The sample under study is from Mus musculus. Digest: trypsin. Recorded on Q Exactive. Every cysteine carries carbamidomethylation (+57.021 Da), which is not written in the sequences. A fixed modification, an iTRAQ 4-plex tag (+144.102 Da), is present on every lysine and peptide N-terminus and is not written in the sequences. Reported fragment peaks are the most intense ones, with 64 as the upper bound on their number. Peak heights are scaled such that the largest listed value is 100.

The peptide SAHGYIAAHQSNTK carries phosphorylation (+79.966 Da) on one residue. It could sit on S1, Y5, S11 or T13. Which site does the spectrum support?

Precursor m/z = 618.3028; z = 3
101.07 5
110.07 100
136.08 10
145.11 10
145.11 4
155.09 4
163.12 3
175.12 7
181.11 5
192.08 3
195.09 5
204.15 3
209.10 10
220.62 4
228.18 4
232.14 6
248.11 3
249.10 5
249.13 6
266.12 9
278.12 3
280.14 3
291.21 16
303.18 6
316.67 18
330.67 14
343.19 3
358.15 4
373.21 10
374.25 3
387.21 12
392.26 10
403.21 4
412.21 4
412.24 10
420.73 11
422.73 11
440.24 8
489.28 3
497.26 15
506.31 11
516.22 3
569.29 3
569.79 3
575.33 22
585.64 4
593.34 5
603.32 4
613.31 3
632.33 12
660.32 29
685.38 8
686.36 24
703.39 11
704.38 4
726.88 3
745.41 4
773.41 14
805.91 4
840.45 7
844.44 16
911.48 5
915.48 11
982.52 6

The modified site is S11, giving SAHGYIAAHQS[+79.9663]NTK. y2 at 392.26 and y3 at 506.31 can be matched with the modification on S11, but not with it on T13. Judged by b5 at 660.32, b6 at 773.41 and b7 at 844.44, the fit is to S11 and not to Y5. Looking at b4 at 497.26, b5 at 660.32 and b7 at 844.44, the match is with S11, not with S1.

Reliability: confident, 99%
What each peak is: immonium Q at 101.07 | immonium H at 110.07 | immonium Y at 136.08 | tag ion at 145.11 | internal AH-CO at 181.11 | internal HG at 195.09 | a1 at 204.15 | internal AH at 209.10 | b3++ at 220.62 | b1 at 232.14 | b4++ at 249.13 | internal HQ at 266.12 | internal AAH at 280.14 | y1 at 291.21 | b2 at 303.18 | b5++ at 330.67 | internal HGY at 358.15 | y2-H2O at 374.25 | b6++ at 387.21 | y2 at 392.26 | a3 at 412.24 | y6-H3PO4++ at 420.73 | b7++ at 422.73 | b3 at 440.24 | y3-NH3 at 489.28 | b4 at 497.26 | y3 at 506.31 | y4-H3PO4 at 575.33 | p-H3PO4+++ at 585.64 | a5 at 632.33 | b5 at 660.32 | y5-H3PO4 at 703.39 | y12-H3PO4++ at 726.88 | a6 at 745.41 | b6 at 773.41 | y6-H3PO4 at 840.45 | b7 at 844.44 | y7-H3PO4 at 911.48 | b8 at 915.48 | y8-H3PO4 at 982.52